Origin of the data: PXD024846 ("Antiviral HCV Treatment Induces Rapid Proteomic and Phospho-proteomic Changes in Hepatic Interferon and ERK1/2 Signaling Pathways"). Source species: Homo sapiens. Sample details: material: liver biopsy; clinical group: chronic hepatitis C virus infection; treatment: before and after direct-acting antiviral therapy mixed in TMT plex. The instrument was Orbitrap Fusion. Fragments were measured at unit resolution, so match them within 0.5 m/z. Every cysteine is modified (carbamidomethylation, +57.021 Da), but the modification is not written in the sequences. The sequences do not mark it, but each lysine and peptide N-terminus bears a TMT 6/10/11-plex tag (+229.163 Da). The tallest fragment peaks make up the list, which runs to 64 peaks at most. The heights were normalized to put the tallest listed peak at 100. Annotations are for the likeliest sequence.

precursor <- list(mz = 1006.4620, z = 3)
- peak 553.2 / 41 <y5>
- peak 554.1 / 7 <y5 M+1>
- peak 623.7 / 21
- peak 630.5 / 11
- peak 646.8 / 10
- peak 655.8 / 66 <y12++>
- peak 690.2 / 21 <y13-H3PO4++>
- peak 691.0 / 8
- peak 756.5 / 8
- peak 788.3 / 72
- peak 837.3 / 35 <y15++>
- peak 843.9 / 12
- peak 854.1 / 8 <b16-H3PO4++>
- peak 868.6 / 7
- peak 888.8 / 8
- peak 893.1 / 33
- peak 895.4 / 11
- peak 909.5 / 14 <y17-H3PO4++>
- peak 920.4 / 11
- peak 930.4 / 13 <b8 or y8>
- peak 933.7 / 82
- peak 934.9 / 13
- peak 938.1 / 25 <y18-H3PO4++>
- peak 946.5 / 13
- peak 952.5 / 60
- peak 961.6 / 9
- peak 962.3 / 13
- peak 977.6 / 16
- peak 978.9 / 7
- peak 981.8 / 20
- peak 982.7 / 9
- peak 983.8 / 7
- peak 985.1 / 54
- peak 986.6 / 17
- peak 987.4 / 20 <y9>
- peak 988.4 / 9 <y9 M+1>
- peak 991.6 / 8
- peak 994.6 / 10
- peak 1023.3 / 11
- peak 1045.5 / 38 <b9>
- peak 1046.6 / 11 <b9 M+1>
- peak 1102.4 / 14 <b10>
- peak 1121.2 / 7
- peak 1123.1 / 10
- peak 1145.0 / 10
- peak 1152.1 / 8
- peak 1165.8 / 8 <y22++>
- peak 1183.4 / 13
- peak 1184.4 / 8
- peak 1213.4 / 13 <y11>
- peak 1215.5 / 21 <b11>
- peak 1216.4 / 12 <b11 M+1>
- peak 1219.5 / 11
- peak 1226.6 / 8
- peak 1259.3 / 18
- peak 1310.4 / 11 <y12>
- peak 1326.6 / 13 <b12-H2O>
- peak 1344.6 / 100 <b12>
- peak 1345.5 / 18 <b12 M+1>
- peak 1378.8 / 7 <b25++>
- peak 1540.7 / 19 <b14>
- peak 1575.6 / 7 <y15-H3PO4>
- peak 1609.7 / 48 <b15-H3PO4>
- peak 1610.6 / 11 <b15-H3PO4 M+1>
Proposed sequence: TSVLGGGEDGIEPVS(+79.97)PPEGM(+15.99)TEPGHSR
Match probability: 0.99
Modifications: phosphorylation on S15 and oxidation on M20; Molecular formula: C120[13C]4H199N33[15N]O49PS; Calculated monoisotopic mass: 3016.3688 Da; Error: -1.5 ppm; Intensity explained: 48%; Backbone bonds with an ion: 11 of 26; From protein: Nuclear receptor corepressor 2 (NCOR2, Q9Y618); Location: 2209-2235; Precursor neutral mass: 3016.364 Da